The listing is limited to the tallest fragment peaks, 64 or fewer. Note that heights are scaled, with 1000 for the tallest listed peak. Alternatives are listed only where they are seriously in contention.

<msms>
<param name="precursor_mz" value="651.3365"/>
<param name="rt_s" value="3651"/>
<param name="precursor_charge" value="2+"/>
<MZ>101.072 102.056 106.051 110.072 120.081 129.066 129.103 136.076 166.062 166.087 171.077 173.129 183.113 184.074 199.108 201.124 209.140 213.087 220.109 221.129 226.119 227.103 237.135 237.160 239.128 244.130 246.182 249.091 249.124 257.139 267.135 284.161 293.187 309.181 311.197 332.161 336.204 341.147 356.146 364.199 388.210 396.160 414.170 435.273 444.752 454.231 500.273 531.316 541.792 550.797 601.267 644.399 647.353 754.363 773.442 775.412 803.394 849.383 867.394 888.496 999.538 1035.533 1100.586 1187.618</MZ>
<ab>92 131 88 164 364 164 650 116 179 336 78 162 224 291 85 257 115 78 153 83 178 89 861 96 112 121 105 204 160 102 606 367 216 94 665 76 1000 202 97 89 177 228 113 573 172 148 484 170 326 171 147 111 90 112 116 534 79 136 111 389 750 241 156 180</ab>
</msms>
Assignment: VHVVPDQLM[Oxidation]TF (99%)
Mods: oxidation on M9; Chemical formula: C59H92N14O17S; Protein: Macrophage migration inhibitory factor (Mif, P34884); Species: Mus musculus; Observed mass: 1300.658 Da
Assigned peaks:
ion	m/z
Q immonium	101.07
H immonium	110.07
F immonium	120.08
y1	166.09
a2	209.14
internal PD	213.09
b2	237.14
internal M[Oxidation]T	249.09
y2-H2O	249.12
y2	267.14
b3	336.20
internal PDQ	341.15
b7^2	388.21
y3-H2O	396.16
y3	414.17
b4	435.27
b8^2	444.75
internal PDQL	454.23
internal PDQLM[Oxidation]	601.27
b6	647.35
b7	775.41
y7-CH4SO	803.39
y7-H2O	849.38
y7	867.39
b8	888.50
b9	1035.53
Likely also present: ISTPEELGLDKV [z=2] - b2 201.12, y2 246.18, y5 531.32, y6 644.40, y7 773.44, y9 999.54, y10 1100.59, y11 1187.62

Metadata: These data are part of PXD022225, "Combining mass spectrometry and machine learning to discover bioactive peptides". Organism of origin: Mus musculus. Sample details: material: brain; strain: C57BL/KS; genotype: Lepr db/+; health: lean control; time: age 15 weeks. The workflow contained no protease digestion step. Peptides were fragmented with HCD.